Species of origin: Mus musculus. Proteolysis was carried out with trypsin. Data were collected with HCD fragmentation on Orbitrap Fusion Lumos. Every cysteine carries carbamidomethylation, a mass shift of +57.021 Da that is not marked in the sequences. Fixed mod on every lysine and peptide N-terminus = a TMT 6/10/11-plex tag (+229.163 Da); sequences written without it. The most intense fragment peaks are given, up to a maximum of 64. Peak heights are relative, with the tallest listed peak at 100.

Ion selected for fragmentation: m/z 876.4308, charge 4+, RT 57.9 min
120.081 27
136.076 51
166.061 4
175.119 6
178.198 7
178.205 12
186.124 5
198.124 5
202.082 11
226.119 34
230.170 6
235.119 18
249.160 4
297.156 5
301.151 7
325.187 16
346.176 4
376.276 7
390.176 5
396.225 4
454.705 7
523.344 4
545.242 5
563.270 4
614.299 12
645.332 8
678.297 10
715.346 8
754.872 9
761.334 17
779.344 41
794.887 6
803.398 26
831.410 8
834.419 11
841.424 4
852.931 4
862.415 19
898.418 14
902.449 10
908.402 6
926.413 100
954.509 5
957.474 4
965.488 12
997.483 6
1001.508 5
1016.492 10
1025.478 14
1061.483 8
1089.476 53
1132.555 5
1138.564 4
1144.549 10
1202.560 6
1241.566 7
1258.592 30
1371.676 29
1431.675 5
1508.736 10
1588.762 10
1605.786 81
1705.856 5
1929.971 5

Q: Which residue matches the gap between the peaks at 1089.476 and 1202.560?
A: A residue mass of 113.084, that of leucine or isoleucine (L/I), matches the observed gap of 113.084.

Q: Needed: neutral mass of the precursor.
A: Applying (m/z − 1.00728) × 4 yields 3501.694 Da.

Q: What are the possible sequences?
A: AM[Oxidation]DDTFYLSNVAPQVPHLNQNAWNNLER
Confidence: very high, 99%

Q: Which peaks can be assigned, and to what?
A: {"926.413": "b6", "1605.786": "y13", "1089.476": "b7", "136.076": "Imm-Y", "779.344": "b5", "226.119": "internal-PQ", "1258.592": "y10", "1371.676": "y11", "120.081": "Imm-F", "803.398": "y13^2", "862.415": "b6-64", "235.119": "internal-PH", "761.334": "b5-18", "325.187": "internal-PQV", "898.418": "a6", "1025.478": "b7-64", "614.299": "b4-64", "965.488": "y16^2", "202.082": "internal-SN", "678.297": "b4", "1144.549": "y9", "1016.492": "y8", "1588.762": "y13-17", "902.449": "y7", "1508.736": "y12", "754.872": "y12^2", "715.346": "b5-64", "831.410": "y6", "1061.483": "a7", "645.332": "y5", "1241.566": "y10-17", "301.151": "internal-SNV", "175.119": "y1", "230.170": "intact tag", "1202.560": "b8", "794.887": "y13-17^2", "908.402": "b6-18", "1929.971": "y16", "198.124": "internal-PQ-28", "297.156": "internal-APQ", "1138.564": "b8-64", "563.270": "b3", "396.225": "internal-VAPQ", "852.931": "y14^2"}